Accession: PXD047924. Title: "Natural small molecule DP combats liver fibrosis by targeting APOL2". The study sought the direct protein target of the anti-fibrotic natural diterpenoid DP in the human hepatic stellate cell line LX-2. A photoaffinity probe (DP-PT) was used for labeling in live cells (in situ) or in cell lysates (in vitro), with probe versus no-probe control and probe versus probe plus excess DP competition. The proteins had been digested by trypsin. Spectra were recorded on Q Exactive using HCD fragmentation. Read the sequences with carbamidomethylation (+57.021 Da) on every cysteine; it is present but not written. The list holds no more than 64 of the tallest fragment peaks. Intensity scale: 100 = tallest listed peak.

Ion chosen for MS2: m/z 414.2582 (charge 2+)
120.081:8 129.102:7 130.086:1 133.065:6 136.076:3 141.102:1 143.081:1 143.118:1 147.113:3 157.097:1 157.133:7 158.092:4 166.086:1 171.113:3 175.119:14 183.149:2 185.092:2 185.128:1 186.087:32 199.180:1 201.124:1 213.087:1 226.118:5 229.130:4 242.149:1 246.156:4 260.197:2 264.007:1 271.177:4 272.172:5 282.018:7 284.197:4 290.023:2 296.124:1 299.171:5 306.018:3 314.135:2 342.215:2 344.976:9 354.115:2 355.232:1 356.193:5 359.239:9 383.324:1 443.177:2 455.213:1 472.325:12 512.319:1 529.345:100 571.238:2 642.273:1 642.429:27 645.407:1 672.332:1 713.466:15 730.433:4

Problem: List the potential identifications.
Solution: (+43.01)-AAIGLLAR
Assignment confidence: 0.90
Runners-up: none in contention

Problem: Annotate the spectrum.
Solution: 175.119 -> y(1) | 246.156 -> y(2) | 359.239 -> y(3) | 472.325 -> y(4) | 529.345 -> y(5) | 642.429 -> y(6) | 713.466 -> y(7) | 186.087 -> b(2) | 299.171 -> b(3) | 356.193 -> b(4) | 229.130 -> y(2)-NH3 | 342.215 -> y(3)-NH3 | 512.319 -> y(5)-NH3 | 158.092 -> a(2) | 271.177 -> a(3) | 143.118 -> int. IG-CO | 157.133 -> int. AI-CO | 171.113 -> int. IG | 185.128 -> int. AI | 242.149 -> int. AIG | 284.197 -> int. IGL | 355.232 -> int. AIGL

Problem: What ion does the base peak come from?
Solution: Identity of m/z 529.345: y(5) - the last 5 residues (GLLAR), charge 1+.